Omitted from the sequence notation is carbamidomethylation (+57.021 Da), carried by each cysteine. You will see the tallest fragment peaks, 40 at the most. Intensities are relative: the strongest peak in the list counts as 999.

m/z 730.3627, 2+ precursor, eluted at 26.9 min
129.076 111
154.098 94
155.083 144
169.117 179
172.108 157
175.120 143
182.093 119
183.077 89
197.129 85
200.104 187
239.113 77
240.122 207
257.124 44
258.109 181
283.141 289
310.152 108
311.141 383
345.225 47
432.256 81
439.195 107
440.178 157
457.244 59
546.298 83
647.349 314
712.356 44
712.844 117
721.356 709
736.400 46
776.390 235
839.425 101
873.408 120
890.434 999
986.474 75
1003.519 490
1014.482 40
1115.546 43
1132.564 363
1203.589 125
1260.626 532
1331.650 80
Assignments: 175.12 is y1, 345.23 is y3, 432.26 is y4, 546.30 is y5, 647.35 is y6, 776.39 is y7, 890.43 is y8, 1003.52 is y9, 1132.56 is y10, 1203.59 is y11, 1260.63 is y12, 1331.65 is y13, 200.10 is b2, 257.12 is b3, 873.41 is y8-17, 1115.55 is y10-17, 182.09 is b2-18, 183.08 is b2-17, 239.11 is b3-18, 310.15 is b4-18, 311.14 is b4-17, 439.20 is b5-18, 440.18 is b5-17, 172.11 is a2, 721.36 is p-18^2, 258.11 is internal-GAE
Proposed peptides:
1) QAGAEINETNSGLR: almost certain, 99%
Monoisotopic mass: 1458.7063 Da
Precursor error: +3.1 ppm
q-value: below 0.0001
Source protein: UDP-N-acetylglucosamine 1-carboxyvinyltransferase (murA, Q57F97)
Organism: Brucella abortus
Residues whose order the peaks leave open: G12-L13

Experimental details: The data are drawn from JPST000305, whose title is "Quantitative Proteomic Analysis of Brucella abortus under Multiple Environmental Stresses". The sample was sourced from Brucella abortus. Recorded for this sample: strain: 104-M; material: cells. The digestion used trypsin. Mass spectrometer: Q Exactive.